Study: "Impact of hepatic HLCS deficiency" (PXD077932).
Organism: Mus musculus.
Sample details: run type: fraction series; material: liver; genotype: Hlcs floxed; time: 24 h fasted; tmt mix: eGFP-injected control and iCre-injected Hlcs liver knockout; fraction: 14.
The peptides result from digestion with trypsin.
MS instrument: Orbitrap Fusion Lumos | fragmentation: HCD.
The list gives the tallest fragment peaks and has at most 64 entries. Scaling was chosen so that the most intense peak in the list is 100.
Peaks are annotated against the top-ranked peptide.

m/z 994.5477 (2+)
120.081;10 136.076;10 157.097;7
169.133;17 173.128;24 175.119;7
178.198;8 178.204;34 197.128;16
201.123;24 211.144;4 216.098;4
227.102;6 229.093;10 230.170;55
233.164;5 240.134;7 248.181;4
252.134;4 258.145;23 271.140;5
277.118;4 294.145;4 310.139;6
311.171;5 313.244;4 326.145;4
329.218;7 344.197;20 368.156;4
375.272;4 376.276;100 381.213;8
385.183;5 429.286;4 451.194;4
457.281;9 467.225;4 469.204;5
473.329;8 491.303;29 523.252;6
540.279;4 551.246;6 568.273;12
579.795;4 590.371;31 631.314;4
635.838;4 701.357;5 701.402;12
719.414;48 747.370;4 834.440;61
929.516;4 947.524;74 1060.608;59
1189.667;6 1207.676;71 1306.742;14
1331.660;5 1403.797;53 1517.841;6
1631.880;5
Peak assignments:
y(1) 376.276
y(2) 491.303
y(3) 590.371
y(4) 719.414
y(5) 834.440
y(6) 947.524
y(7) 1060.608
y(8) 1207.676
y(9) 1306.742
y(10) 1403.797
y(11) 1517.841
y(12) 1631.880
b(2) 201.123
b(3) 258.145
y(4)-H2O 701.402
y(6)-H2O 929.516
y(8)-H2O 1189.667
b(3)-H2O 240.134
b(6)-NH3 568.273
a(2) 173.128
internal VG 157.097
internal PV-CO 169.133
internal PV 197.128
internal NN 229.093
internal GVN 271.140
internal NPV 311.171
internal NNP 326.145
internal PVF 344.197
internal GVNN 385.183
internal PVFL 457.281
immonium F 120.081
cleaved tag 230.170
Match: TVGVNNPVFLLDEVDK[TMT6plex] (confidence 0.99)
Mods: a TMT 6/10/11-plex tag on K16 | Chemical formula: C87[13C]4H147N20[15N]O28 | Calculated monoisotopic mass: 1987.0829 Da | Error: -1.0 ppm | Source protein: Lon protease homolog 2, peroxisomal (Lonp2, Q9DBN5) | Organism: Mus musculus | Neutral mass: 1987.081 Da